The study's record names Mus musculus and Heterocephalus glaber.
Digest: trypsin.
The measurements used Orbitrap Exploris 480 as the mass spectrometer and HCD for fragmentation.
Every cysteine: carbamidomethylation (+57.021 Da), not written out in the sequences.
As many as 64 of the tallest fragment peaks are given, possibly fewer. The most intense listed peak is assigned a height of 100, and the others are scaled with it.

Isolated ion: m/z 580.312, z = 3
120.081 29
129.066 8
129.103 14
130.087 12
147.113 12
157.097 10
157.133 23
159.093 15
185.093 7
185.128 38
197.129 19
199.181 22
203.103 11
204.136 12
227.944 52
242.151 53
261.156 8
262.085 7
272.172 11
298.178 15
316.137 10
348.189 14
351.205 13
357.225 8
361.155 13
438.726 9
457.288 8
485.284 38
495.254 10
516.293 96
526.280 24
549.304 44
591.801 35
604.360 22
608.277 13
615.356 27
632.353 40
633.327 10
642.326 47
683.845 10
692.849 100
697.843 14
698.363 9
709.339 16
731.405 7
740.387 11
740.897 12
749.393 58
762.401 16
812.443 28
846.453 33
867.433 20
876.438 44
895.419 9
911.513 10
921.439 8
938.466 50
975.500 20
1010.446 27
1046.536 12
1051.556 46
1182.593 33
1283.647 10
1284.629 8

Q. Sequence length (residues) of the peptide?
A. A total of 17 residues.

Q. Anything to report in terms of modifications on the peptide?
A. Yes, as follows: deamidation on N12.

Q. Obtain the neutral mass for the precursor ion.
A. 1737.914 Da, which is the difference m/z − 1.00728 multiplied by 3.

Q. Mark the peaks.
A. 120.081 is imm F, 129.066 is b_2, 129.103 is y_1-H2O, 130.087 is y_1-NH3, 147.113 is y_1, 157.133 is internal-AI-CO, 185.093 is internal-TT-H2O, 185.128 is internal-AI, 203.103 is internal-TT, 204.136 is y_2, 242.151 is b_3, 261.156 is y_3, 348.189 is y_4, 495.254 is y_5, 526.280 is y_10++, 591.801 is y_11++, 633.327 is y_12-H2O++, 642.326 is y_12++, 683.845 is y_13-H2O++, 692.849 is y_13++, 740.387 is y_14-H2O++, 749.393 is y_14++, 867.433 is y_8, 921.439 is y_9-NH3, 938.466 is y_9, 1051.556 is y_10, 1182.593 is y_11, 1283.647 is y_12

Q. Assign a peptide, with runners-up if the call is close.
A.
- GAILTTMLATRN(+0.98)FSGGK | high

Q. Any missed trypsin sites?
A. 1, C-terminal to R11.

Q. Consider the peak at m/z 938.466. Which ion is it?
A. m/z: 938.466 | Ion: y_9 | Description: the last 9 residues (ATRNFSGGK), charge 1+